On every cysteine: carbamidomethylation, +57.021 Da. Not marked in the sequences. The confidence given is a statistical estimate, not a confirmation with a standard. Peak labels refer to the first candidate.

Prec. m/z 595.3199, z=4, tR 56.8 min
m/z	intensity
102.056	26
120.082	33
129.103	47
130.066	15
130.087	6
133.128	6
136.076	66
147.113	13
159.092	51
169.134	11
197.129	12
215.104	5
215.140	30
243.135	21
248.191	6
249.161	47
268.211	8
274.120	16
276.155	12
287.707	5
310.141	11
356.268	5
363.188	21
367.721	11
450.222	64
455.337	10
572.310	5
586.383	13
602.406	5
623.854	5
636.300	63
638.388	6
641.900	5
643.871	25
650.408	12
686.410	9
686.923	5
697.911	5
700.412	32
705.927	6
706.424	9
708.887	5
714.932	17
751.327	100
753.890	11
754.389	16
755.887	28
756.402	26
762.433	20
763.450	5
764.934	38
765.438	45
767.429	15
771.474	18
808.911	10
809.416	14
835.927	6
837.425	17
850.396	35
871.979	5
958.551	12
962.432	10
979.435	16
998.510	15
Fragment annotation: y1 at 147.113, y2 at 276.155, y3 at 363.188, y4 at 450.222, y5 at 636.300, y6 at 751.327, y7 at 850.396, y8 at 979.435, y14++ at 808.911, b2++ at 129.103, b3 at 356.268, b4 at 455.337, b5 at 602.406, b6 at 762.433, b8 at 958.551, b11++ at 643.871, b12++ at 700.412, b13++ at 764.934, b15++ at 871.979, y1-NH3 at 130.087, y2-NH3++ at 130.066, y5-NH3++ at 310.141, int PV-CO at 169.134, int PV at 197.129, int VD at 215.104, int LE-CO at 215.140, int LE at 243.135, int WS at 274.120, int PVKEAL at 638.388, imm. E at 102.056, imm. F at 120.082, imm. W at 159.092, b13++ iso1 at 765.438, y14++ iso1 at 809.416
Top hit: KKVVFCPVKEALEVDWSSEK
Probability: 0.99
Elemental formula: C108H172N26O32S; Monoisotopic mass: 2377.2352 Da; Matched intensity: 67%; Bonds covered: 15 of 19; Protein match: SUMO-activating enzyme subunit 1 (SAE1, Q9UBE0); Position in protein: 209-228; Observed mass: 2377.250 Da; Order not fixed by the main ion series: P7-V8, K9-A11

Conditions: The sample material stems from Homo sapiens. Sample conditions: extract: whole proteome; method: triplex SILAC (light/medium/heavy), basic reversed-phase fractionation, Q Exactive; silac mix: light DMSO, medium lenalidomide 1 uM, heavy lenalidomide 10 uM; fraction: 13. Protease used: trypsin. Peptide fragmentation: HCD.